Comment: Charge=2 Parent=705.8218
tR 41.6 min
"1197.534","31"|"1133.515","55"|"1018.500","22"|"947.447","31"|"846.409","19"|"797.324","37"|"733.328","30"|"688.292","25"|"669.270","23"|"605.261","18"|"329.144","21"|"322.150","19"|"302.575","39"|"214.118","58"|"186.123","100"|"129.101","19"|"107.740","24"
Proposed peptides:
* NVDATIQSMEM[Oxidation]R (confidence 0.70)
* NVDATIQSM[Oxidation]EMR (confidence 0.15)
Protein: Eisosome protein 1 (ASPBRDRAFT_45014, A0A1L9UGF9)
Species: Aspergillus brasiliensis
Neutral mass: 1409.629 Da
Peak identities, taking the likeliest candidate: 186.123 is a2, 214.118 is b2, 322.150 is y2, 329.144 is b3, 669.270 is y5, 733.328 is y6-CH4SO, 797.324 is y6, 846.409 is y7-CH4SO, 1018.500 is y9-CH4SO, 1133.515 is y10-CH4SO, 1197.534 is y10

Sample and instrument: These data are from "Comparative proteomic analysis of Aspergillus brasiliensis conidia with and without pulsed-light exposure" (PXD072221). This sample is of Aspergillus brasiliensis CBS 101740 origin. Experimental condition: strain: CBS 101740; material: conidia; treatment: pulsed light; dose: 1.24 J/cm2. Protease used: trypsin. The instrument was Q Exactive HF.